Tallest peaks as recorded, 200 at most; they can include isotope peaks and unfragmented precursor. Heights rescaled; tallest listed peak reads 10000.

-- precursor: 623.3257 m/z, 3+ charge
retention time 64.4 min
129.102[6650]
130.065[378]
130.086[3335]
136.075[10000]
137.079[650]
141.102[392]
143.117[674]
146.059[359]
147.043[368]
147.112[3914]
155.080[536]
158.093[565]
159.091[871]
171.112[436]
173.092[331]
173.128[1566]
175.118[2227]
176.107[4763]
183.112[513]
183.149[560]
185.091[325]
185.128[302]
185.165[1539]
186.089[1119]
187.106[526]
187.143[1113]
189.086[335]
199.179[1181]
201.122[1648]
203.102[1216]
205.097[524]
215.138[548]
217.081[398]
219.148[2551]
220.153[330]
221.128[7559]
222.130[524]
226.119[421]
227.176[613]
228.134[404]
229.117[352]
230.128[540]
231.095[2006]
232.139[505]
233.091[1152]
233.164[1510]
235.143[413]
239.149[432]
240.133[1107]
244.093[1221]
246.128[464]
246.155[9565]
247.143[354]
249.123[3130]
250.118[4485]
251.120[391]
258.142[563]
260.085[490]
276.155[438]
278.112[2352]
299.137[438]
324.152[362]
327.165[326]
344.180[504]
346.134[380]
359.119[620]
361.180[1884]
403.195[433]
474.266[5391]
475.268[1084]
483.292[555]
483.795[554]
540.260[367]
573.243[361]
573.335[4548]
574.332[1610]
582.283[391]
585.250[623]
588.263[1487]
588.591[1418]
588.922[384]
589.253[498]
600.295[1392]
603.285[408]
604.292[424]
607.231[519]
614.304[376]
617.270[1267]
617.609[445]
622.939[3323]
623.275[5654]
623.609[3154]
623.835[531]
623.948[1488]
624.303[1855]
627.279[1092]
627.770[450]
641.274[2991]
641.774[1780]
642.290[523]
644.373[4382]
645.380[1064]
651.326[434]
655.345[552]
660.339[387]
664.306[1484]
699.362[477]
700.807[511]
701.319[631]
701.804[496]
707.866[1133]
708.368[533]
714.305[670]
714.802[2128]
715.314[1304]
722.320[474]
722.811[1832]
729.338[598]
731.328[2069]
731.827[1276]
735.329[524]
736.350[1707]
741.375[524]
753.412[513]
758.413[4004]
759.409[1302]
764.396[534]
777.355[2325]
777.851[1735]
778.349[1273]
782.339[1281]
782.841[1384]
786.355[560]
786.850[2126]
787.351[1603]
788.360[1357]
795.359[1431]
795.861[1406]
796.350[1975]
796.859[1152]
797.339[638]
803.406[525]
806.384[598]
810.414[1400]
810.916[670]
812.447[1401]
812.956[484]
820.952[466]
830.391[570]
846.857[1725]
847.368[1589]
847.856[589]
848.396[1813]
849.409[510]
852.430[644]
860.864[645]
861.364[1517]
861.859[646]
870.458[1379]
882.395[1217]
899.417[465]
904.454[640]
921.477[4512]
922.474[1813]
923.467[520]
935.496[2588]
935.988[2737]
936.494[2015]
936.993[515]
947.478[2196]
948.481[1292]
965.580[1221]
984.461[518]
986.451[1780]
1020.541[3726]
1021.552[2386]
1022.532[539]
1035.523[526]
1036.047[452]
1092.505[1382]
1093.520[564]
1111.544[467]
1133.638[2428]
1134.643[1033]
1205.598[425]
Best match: FTDDQKIVYNAVLDAR (99%)
Modifications: none; Precursor error: +4.1 ppm; Share of listed intensity explained: 32%; Bonds covered: 12 of 15; Residues whose order the peaks leave open: F1-T2, D3-Q5
Ion assignments: 136.075 (immonium Y); 137.079 (immonium Y isotope); 158.093 (y1-17); 175.118 (y1); 221.128 (a2); 222.130 (a2 isotope); 246.155 (y2); 249.123 (b2); 346.134 (b3-18); 359.119 (int. DDQ); 361.180 (y3); 474.266 (y4); 475.268 (y4 isotope); 573.335 (y5); 607.231 (b5); 644.373 (y6); 645.380 (y6 isotope); 735.329 (b6); 758.413 (y7); 810.414 (y14(2+)); 810.916 (y14(2+) isotope); 830.391 (b7-18); 852.430 (y15-17(2+)); 904.454 (y8-17); 921.477 (y8); 922.474 (y8 isotope); 947.478 (b8); 948.481 (b8 isotope); 1020.541 (y9); 1021.552 (y9 isotope); 1133.638 (y10); 1134.643 (y10 isotope)

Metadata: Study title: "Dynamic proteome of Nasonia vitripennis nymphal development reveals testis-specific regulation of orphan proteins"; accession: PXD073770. The specimen is from Nasonia vitripennis. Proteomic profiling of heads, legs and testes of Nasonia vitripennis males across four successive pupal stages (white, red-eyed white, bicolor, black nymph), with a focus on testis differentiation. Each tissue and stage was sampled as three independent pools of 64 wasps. The digesting enzyme was trypsin. The measurements were made on Q Exactive HF.